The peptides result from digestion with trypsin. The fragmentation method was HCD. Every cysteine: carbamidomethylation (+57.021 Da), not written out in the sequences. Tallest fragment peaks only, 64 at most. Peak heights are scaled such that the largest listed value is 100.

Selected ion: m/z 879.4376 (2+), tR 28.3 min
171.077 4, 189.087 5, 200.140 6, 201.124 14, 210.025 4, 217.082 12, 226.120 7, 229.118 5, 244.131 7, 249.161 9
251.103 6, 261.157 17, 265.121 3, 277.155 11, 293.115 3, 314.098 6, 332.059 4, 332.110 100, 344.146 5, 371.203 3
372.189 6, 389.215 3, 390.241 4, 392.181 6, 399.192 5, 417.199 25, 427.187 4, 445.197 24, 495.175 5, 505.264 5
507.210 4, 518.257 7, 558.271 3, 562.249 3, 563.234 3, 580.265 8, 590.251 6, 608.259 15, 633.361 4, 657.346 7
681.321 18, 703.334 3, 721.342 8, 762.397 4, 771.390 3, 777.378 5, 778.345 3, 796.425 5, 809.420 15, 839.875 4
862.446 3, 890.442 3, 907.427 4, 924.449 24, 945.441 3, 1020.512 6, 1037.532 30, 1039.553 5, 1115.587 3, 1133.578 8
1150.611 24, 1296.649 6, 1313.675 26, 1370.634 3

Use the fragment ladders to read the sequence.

For the precursor at m/z 879.4376 in charge state 2+, the neutral mass is 1756.861 Da.

The y ions, taken from the C-terminus, build up from water plus a proton (19.018):
y2 261.157: +242.139 = perhaps E + L/I, or K + N (order unknown)
y3 389.215: +128.058 = Q
y4 518.257: +129.042 = E
y5 681.321: +163.064 = Y
y6 809.420: +128.099 = K
y7 924.449: +115.029 = D
y8 1037.532: +113.083 = L/I
y9 1150.611: +113.079 = L/I
y10 1313.675: +163.064 = Y
The last y ion falls 444.19 short of MH+, which corresponds to residues not identified by this step

b series, reading in from the N-terminus, initial value a proton (1.007):
b2 217.082: +216.075 = perhaps D + T, or E + S (order unknown)
b3 332.110: +115.028 = D
b4 445.197: +113.087 = L/I
b5 608.259: +163.062 = Y
b6 721.342: +113.083 = L/I

So far the sequence reads <216.075>DLYLLDKYEQ<242.139>, with masses in place of the unread parts. Read L as L or I.

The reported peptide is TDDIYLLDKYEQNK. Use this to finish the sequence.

216.075: TD, 216.075 by calculation
242.139: NK, 242.138 by calculation
Whole peptide: calculated 1756.852 Da, measured 1756.861.

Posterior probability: 0.99
Peak labels:
332.11	b3
1037.53	y8
1313.68	y10
417.20	a4
924.45	y7
1150.61	y9
445.20	b4
681.32	y5
261.16	y2
809.42	y6
608.26	b5
201.12	int(DI-CO)
217.08	b2
277.16	int(IY)
249.16	int(IY-CO)
580.27	a5
721.34	b6
1133.58	y9-NH3
244.13	y2-NH3
518.26	y4
657.35	y10++
392.18	int(DIY)
590.25	b5-H2O
314.10	b3-H2O
372.19	y3-NH3
1020.51	y8-NH3
1296.65	y10-NH3
229.12	int(DI)
344.15	int(DDI)
189.09	a2
505.26	int(DIYL)
907.43	y7-NH3
390.24	int(IYL)
427.19	b4-H2O
762.40	y12-H2O++
507.21	int(DDIY)
371.20	y3-H2O
771.39	y12++
293.12	int(YE)
703.33	b6-H2O
265.12	int(YE-CO)
389.22	y3